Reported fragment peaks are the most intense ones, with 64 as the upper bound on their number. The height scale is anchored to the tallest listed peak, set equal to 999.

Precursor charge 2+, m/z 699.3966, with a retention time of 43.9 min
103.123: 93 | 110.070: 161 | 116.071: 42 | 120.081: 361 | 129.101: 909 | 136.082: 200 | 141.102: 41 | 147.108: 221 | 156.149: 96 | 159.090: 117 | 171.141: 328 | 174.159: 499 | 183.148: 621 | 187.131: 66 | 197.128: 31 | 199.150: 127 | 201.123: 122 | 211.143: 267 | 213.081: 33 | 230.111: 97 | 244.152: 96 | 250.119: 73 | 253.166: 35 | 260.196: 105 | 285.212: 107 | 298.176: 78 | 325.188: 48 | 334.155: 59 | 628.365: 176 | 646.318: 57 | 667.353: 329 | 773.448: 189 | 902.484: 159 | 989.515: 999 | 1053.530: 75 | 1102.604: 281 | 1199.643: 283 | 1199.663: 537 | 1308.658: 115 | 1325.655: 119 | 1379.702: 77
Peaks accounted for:
260.20: y2+
773.45: y7+
902.48: y8+
989.52: y9+
1102.60: y10+
1199.64: y11+
129.10: y1-H2O+
298.18: int(PLS)
First choice: VVPLSEGDIEVLK (confidence 99%)
PTMs: none | Chemical formula: C63H108N14O21 | Calculated monoisotopic mass: 1396.7813 Da | Cleavages seen: 6 of 12 | Neutral mass: 1396.779 Da

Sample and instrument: enzyme=trypsin.